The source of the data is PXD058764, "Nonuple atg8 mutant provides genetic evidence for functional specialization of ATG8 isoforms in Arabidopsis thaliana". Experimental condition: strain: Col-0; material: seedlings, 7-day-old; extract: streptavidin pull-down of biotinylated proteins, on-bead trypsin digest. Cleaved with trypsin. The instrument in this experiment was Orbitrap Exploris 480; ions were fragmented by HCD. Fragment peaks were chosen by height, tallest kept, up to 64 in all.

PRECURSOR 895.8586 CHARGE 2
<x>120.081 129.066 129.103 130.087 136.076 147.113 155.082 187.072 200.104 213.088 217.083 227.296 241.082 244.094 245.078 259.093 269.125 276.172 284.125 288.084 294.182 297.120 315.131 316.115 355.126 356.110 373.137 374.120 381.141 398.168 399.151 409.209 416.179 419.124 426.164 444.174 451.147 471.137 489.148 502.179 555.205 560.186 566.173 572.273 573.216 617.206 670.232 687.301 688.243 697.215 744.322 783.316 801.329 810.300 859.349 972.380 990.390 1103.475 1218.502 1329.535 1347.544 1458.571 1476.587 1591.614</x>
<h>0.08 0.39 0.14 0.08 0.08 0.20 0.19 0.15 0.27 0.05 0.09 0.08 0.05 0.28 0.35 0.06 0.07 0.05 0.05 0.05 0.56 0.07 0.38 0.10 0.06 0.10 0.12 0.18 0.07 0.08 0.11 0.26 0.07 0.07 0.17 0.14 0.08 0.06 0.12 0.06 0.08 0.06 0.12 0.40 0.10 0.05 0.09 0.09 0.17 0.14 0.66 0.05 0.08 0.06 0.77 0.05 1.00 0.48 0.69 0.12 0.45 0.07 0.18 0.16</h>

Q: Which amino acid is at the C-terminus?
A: Residue: lysine (K).

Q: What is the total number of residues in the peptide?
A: Its length is 16 residues.

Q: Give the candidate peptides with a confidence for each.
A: AGADEEDLMDGDYDFK - firm, 99%

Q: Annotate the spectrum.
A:
990.390  y8
859.349  y7
1218.502  y10
744.322  y6
294.182  y2
1103.475  y9
1347.544  y11
572.273  y4
129.066  b2
315.131  b4
245.078  int(DE)
244.094  int(GAD)
200.104  b3
409.209  y3
147.113  y1
374.120  int(DEE)
1476.587  y12
688.243  b7
426.164  b5-H2O
1591.614  y13
187.072  int(AD)
129.103  y1-H2O
444.174  b5
489.148  int(DEED)
373.137  int(GADE)
1329.535  y11-H2O
573.216  b6
356.110  int(DEE-H2O)
316.115  int(ADE)
687.301  y5
670.232  b7-H2O
217.083  int(DE-CO)
555.205  b6-H2O
130.087  y1-NH3
120.081  F immonium
451.147  int(DGDY)
801.329  b8
136.076  Y immonium
1458.571  y12-H2O
416.179  a5
419.124  int(MDGD)
297.120  b4-H2O
259.093  int(EE)
783.316  b8-H2O
276.172  y2-H2O
972.380  y8-H2O
288.084  int(DGD)
241.082  int(EE-H2O)

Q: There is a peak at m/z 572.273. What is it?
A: m/z 572.273 is identified as y4, representing the last 4 residues (YDFK), charge 1+.

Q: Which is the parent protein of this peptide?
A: Guanine nucleotide-binding protein-like NSN1 (NSN1, Q9M8Z5), residues 538 to 553; number of other genes with the same peptide: 2.

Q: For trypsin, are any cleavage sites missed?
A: No, none.